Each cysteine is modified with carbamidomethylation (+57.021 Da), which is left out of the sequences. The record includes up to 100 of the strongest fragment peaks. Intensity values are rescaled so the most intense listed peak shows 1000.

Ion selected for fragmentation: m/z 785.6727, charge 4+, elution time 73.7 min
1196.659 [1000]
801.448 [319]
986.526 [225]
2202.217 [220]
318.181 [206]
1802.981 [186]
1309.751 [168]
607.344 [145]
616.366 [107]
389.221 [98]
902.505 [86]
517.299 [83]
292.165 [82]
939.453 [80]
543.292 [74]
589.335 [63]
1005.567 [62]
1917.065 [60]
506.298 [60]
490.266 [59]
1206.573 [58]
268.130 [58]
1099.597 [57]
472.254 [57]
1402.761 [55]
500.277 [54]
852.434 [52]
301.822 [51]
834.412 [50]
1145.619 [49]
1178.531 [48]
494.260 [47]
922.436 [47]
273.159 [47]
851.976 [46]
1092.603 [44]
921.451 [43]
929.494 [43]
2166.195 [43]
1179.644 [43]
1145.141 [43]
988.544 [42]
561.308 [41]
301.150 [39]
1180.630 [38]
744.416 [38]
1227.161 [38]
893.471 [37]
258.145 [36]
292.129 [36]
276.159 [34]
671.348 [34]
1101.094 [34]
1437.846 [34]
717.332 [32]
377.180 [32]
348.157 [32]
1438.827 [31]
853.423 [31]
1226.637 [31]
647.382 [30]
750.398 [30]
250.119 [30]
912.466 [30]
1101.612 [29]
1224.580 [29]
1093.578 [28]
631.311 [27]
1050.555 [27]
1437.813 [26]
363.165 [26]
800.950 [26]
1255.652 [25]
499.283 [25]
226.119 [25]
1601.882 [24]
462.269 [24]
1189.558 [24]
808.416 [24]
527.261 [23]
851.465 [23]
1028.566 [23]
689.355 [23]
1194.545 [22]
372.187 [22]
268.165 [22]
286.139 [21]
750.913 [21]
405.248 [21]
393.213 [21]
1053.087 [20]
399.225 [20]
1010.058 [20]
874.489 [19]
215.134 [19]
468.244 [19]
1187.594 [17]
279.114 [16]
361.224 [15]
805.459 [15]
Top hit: GFIATAQYSPSTITTYKLPLGQGQVQLEK [99%]
PTMs: none; Calculated monoisotopic mass: 3138.6601 Da; Precursor error: +0.5 ppm; Cleavages seen: 22 of 28; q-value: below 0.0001; Source protein: 6-phosphogluconolactonase (SMACR_07732, A0A8S8ZMK4); Protein's organism: Sordaria macrospora; Precursor neutral mass: 3138.662 Da; Order not fixed by the main ion series: G1-I3, P10-T12, Q26-L27, E28-K29
Assignments:
| m/z | ion |
|---|---|
| 276.159 | y2 |
| 517.299 | y4 |
| 616.366 | y5 |
| 744.416 | y6 |
| 801.448 | y7 |
| 929.494 | y8 |
| 986.526 | y9 |
| 1099.597 | y10 |
| 1196.659 | y11 |
| 1309.751 | y12 |
| 1437.846 | y13 |
| 800.950 | y14^2 |
| 851.465 | y15^2 |
| 1802.981 | y16 |
| 1101.094 | y20^2 |
| 318.181 | b3 |
| 389.221 | b4 |
| 490.266 | b5 |
| 561.308 | b6 |
| 689.355 | b7 |
| 852.434 | b8 |
| 939.453 | b9 |
| 1224.580 | b12 |
| 258.145 | y2-H2O |
| 499.283 | y4-H2O |
| 500.277 | y4-NH3 |
| 912.466 | y8-NH3 |
| 1179.644 | y11-NH3 |
| 1092.603 | y20-NH3^2 |
| 1402.761 | y26-H2O^2 |
| 472.254 | b5-H2O |
| 543.292 | b6-H2O |
| 671.348 | b7-H2O |
| 834.412 | b8-H2O |
| 921.451 | b9-H2O |
| 922.436 | b9-NH3 |
| 1206.573 | b12-H2O |
| 361.224 | a4 |
| 462.269 | a5 |
| 268.130 | internal PST-H2O |
| 268.165 | internal PLG |
| 286.139 | internal PST |
| 292.129 | internal QY |
| 292.165 | internal YK |
| 301.150 | internal TAQ |
| 348.157 | internal YSP |
| 363.165 | internal AQY |
| 372.187 | internal ATAQ |
| 393.213 | internal TYK |
| 399.225 | internal PSTI |
| 405.248 | internal YKL |
| 494.260 | internal TTYK |
| 506.298 | internal TYKL |

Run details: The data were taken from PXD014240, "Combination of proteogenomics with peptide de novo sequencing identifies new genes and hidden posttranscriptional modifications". Organism of origin: Sordaria macrospora. Experimental condition: strain: R19027 (wild type); genotype: wild type; genome: PRJNA391581; material: mycelium; time: 7 days; medium: BMM liquid medium; method: trypsin digestion, pH 8. The proteins had been digested by trypsin.